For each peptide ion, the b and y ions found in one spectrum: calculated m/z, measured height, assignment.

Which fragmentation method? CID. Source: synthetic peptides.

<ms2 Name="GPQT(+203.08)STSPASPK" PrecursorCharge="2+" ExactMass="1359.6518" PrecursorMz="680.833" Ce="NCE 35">
<m_z>499.287 244.166 586.320 687.367 774.399 331.198 587.267 775.347 603.796 1117.501 283.140 1078.526 1030.469 959.432 344.187</m_z>
<y>100 84 69 69 69 48 45 31 24 14 13 10 7 2 1</y>
<ion>"y5" "y2" "y6" "y7" "y8" "y3" "b4" "b6" "y10^2" "b10" "b3" "y9" "b9" "b8" "y7^2"</ion>
</ms2>

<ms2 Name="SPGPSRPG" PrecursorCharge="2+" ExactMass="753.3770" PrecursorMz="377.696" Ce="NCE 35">
<m_z>285.653 570.299 334.180 513.278 185.092 416.225 242.114 257.143 173.092 339.166 582.299 667.352 329.193 426.198</m_z>
<y>100 69 61 30 28 18 16 12 5 5 3 3 2 1</y>
<ion>"y6^2" "y6" "y7^2" "y5" "b2" "y4" "b3" "y5^2" "y2" "b4" "b6" "y7" "y3" "b5"</ion>
</ms2>

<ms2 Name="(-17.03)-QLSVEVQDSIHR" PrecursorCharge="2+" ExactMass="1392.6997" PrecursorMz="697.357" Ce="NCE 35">
<m_z>755.379 854.448 983.490 540.266 627.321 512.294 411.224 312.155 585.299 541.783 639.335 492.249 1219.595 425.262 427.728 882.420 969.452 641.841 767.393 1082.559 378.193 610.301</m_z>
<y>100 75 54 48 48 47 26 25 20 19 19 18 17 8 6 4 4 2 2 2 1 1</y>
<ion>"y6" "y7" "y8" "b5" "y5" "y4" "b4" "b3" "y10^2" "y9^2" "b6" "y8^2" "b11" "y3" "y7^2" "b8" "b9" "y11^2" "b7" "y9" "y6^2" "b11^2"</ion>
</ms2>

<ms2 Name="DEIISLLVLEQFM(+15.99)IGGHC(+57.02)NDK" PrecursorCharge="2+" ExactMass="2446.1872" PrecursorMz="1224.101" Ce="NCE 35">
<m_z>1451.604 1564.688 787.315 996.598 1047.435 1663.757 1194.503 883.513 900.399 1322.562 784.445 1400.767 1547.803 730.294 1036.513 1125.640 536.213 988.982 1045.524 1166.587 1776.841 671.361 945.466 956.498 1093.535 1102.066 1911.988 673.272 888.924 1151.048 1253.699 471.245 558.277 1660.887 1717.908 1774.930 1889.925 1976.957 726.306 832.382</m_z>
<y>100 96 83 67 67 67 58 54 50 46 33 33 33 29 25 25 21 21 21 21 21 17 17 17 17 17 17 12 12 12 12 8 8 8 8 8 8 8 4 4</y>
<ion>"y12" "y13" "y7" "b9" "y9" "y14" "y10" "b8" "y8" "y11" "b7" "b12" "b13" "y6" "b18^2" "b10" "y4" "y17^2" "y18^2" "y20^2" "y15" "b6" "y16^2" "b17^2" "b19^2" "y19^2" "b17" "y5" "y15^2" "b20^2" "b11" "b4" "b5" "b14" "b15" "b16" "y16" "y17" "y12^2" "y14^2"</ion>
</ms2>

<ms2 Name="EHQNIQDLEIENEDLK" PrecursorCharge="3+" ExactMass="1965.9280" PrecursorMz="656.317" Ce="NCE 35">
<m_z>554.257 747.352 610.799 910.919 860.436 618.309 989.479 489.736 675.320 430.722 854.376 1107.506 732.342 796.863 622.294 865.380 978.464 433.194 375.224 750.353 551.785 609.298 495.243 504.266 673.328 729.870 919.450 260.197 1217.590 509.210 311.651 395.167 786.891 1102.563 374.180 1220.591</m_z>
<y>100 84 79 70 60 46 34 33 33 24 21 19 15 15 14 12 12 11 10 10 8 8 6 6 6 6 6 5 5 3 2 2 2 2 1 1</y>
<ion>"b9^2" "y6" "b10^2" "b15^2" "y7" "y5" "y8" "b8^2" "b11^2" "y7^2" "b14^2" "b9" "b12^2" "b13^2" "b5" "b7" "b8" "b7^2" "y3" "b6" "y9^2" "y10^2" "y8^2" "y4" "y11^2" "y12^2" "y15^2" "y2" "y10" "b4" "b5^2" "b3" "y13^2" "y9" "y6^2" "b10"</ion>
</ms2>

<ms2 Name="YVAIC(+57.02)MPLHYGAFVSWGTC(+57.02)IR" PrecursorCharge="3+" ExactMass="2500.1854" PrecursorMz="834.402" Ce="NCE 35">
<m_z>811.897 1125.551 879.414 606.303 1027.974 1120.034 762.362 792.382 948.468 855.413 976.963 978.483 1084.516 777.370 549.281 1164.044 607.291 947.958 1107.502 882.438 1085.527 688.828 334.176 448.234 738.331 263.139 288.203 563.279 1376.649 598.798 627.308 1253.609 396.695 447.260 624.799 653.310 708.840 1169.568 1196.588 1248.590 275.144 303.655 440.211 489.745 543.267 1305.612 1416.673 1523.717 1622.786</m_z>
<y>100 71 66 63 52 51 50 45 36 24 23 23 22 19 18 18 16 16 16 12 12 11 9 9 9 5 5 5 5 4 4 4 3 3 3 3 3 3 3 3 2 2 2 2 2 2 2 2 1</y>
<ion>"b14^2" "y9" "y7" "y5" "y17^2" "y19^2" "b13^2" "y6" "b8" "b15^2" "b17^2" "y8" "y18^2" "y13^2" "y4" "b20^2" "b5" "y16^2" "b19^2" "y15^2" "b9" "b12^2" "b3" "y3" "b6" "b2" "y2" "y9^2" "b12" "y10^2" "y11^2" "y11" "y6^2" "b4" "b10^2" "b11^2" "y12^2" "y20^2" "y10" "b10" "y4^2" "y5^2" "y7^2" "y8^2" "b9^2" "b11" "y12" "b13" "b14"</ion>
</ms2>

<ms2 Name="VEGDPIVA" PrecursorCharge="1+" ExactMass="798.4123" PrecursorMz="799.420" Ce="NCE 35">
<m_z>710.372 611.304 399.260 401.167 571.309</m_z>
<y>100 35 17 3 3</y>
<ion>"b7" "b6" "y4" "b4" "y6"</ion>
</ms2>

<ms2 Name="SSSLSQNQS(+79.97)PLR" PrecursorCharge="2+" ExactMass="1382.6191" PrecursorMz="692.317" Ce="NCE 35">
<m_z>1009.446 794.356 552.254 605.285 385.256 561.769 680.313 832.380 505.227 590.278 648.801 375.187 922.414 462.219 1209.562 704.321 1122.530 262.103 288.203 461.711 999.378 1096.431</m_z>
<y>100 62 60 57 42 35 18 17 14 14 13 11 10 9 9 6 5 4 3 3 3 2</y>
<ion>"y8" "y6" "y4" "y10^2" "y3" "y9^2" "y5" "b8" "y8^2" "b6" "y11^2" "b4" "y7" "b5" "y10" "b7" "y9" "b3" "y2" "y7^2" "b9" "b10"</ion>
</ms2>

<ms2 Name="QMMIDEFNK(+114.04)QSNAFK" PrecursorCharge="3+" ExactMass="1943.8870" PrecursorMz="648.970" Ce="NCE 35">
<m_z>721.339 599.304 843.401 777.881 566.293 694.352 663.826 525.770 468.749 294.181 479.261 626.278 504.231 365.218 619.258 748.300 895.369 936.490 790.845 908.921 1050.533 260.106 391.147 899.898 1009.412 690.308 826.364</m_z>
<y>100 27 25 24 23 23 20 18 15 7 6 6 5 4 4 4 4 4 3 3 3 2 2 2 2 1 1</y>
<ion>"y11^2" "y9^2" "y13^2" "y12^2" "y5" "y6" "y10^2" "y8^2" "y7^2" "y2" "y4" "b9^2" "b4" "y3" "b5" "b6" "b7" "y7" "b12^2" "y14^2" "y8" "b2" "b3" "b14^2" "b8" "b10^2" "b13^2"</ion>
</ms2>

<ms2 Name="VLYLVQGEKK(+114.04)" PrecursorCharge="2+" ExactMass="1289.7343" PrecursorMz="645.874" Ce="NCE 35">
<m_z>539.798 575.315 802.442 588.376 703.373 376.223 489.307 915.526 1078.589 389.251 716.434 596.340 213.160 518.293 902.498 401.725 773.456 458.267 1030.593</m_z>
<y>100 78 73 67 59 38 36 36 33 21 21 13 9 9 9 5 4 3 1</y>
<ion>"y8^2" "y4" "y6" "b5" "y5" "b3" "b4" "y7" "y8" "y2" "b6" "y9^2" "b2" "y3" "b8" "y6^2" "b7" "y7^2" "b9"</ion>
</ms2>